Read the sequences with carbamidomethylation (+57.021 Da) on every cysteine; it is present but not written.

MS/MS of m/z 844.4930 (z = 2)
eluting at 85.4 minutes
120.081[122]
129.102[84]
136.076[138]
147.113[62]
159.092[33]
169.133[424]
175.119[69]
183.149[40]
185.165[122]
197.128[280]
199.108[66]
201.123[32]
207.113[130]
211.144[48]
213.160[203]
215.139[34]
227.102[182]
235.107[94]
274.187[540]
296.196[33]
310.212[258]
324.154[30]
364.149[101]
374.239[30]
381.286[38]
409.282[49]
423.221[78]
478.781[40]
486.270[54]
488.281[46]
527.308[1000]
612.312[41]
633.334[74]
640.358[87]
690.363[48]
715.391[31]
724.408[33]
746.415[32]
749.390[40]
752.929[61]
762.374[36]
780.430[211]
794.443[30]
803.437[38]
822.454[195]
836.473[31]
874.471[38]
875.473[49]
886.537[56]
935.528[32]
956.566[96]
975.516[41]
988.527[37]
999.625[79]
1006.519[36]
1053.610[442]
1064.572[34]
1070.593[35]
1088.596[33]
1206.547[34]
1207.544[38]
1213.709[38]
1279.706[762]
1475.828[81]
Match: VLPVPEPPLIFPDVR (confidence 99%)
Monoisotopic mass: 1686.9709 Da | Precursor mass error: +0.3 ppm | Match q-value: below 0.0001 | Species: Nasonia vitripennis | Order not fixed by the main ion series: V1-L2, P5-E6, P8-L9, P12-D13
Explained peaks:
imm. F	120.081
internal PV-CO	169.133
y1	175.119
internal LP-CO	183.149
a2	185.165
internal PV	197.128
internal PE-CO	199.108
internal LP	211.144
b2	213.160
internal PE	227.102
y2	274.187
b3	310.212
internal PEP	324.154
a4	381.286
b4	409.282
internal PVPE	423.221
y8 2+	478.781
y4	486.270
y9 2+	527.308
y5	633.334
y11 2+	640.358
y6	746.415
y8	956.566
y9	1053.610
y11	1279.706
y13	1475.828

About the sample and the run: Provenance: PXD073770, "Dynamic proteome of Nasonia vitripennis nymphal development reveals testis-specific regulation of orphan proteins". The analysed material came from Nasonia vitripennis. Proteolysis: trypsin. For these measurements the instrument was Q Exactive HF.